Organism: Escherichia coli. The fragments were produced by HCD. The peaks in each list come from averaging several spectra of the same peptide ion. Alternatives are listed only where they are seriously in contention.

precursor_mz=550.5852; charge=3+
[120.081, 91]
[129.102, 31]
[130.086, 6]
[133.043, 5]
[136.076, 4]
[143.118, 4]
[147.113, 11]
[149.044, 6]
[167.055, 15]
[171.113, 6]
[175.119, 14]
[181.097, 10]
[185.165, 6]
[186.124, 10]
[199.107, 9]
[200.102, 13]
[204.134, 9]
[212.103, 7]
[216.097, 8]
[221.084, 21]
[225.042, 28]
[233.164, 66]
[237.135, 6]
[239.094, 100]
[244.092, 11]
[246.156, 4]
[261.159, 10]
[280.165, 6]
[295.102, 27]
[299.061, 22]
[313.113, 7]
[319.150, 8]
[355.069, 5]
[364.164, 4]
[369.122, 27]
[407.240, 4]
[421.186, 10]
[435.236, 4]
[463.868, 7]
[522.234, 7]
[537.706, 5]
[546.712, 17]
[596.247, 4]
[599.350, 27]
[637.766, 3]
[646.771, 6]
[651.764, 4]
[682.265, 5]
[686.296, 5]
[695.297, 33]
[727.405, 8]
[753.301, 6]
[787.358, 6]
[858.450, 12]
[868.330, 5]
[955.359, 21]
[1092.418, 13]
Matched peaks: y_1+ +K at 147.11 | y_2+ +G at 204.13 | y_3+ +C[+57.0215] at 364.16 | y_4+ +G at 421.19 | y_5+ +T at 522.23 | y_6+ +C[+57.0215] at 682.27 | y_7+ +A at 753.30 | y_8+ +D at 868.33 | y_9+ +S at 955.36 | y_10+ +H at 1092.42 | y_10++ at 546.71 | y_11++ +V at 596.25 | y_12++ +T at 646.77 | y_13++ +P at 695.30 | y_13+++ at 463.87 | b_2+ +FL at 261.16 | y_1-H2O+ at 129.10 | y_1-NH3+ at 130.09 | y_2-H2O+ at 186.12 | y_10-H2O++ at 537.71 | y_12-H2O++ at 637.77 | y_13-H2O++ at 686.30 | a_2+ at 233.16 | PT-CO internal at 171.11 | PT-H2O internal at 181.10 | PT internal at 199.11 | VH internal at 237.14 | PTVH internal at 435.24 | imm(F) at 120.08 | imm(C(cam)) at 133.04
Potential peptides:
- FLPTVHSDAC[+57.0215]TGC[+57.0215]GK (99%)
Modifications: carbamidomethylation on C10 and carbamidomethylation on C13
Chemical formula: C69H108N20O23S2
Calculated mass: 1648.7338 Da
Share of listed intensity explained: 51%
Bond coverage: 13 of 14
Protein match: Ferredoxin-type protein NapG (napG, P0AAL3)
Position in protein: 177-191
Taxon: Escherichia coli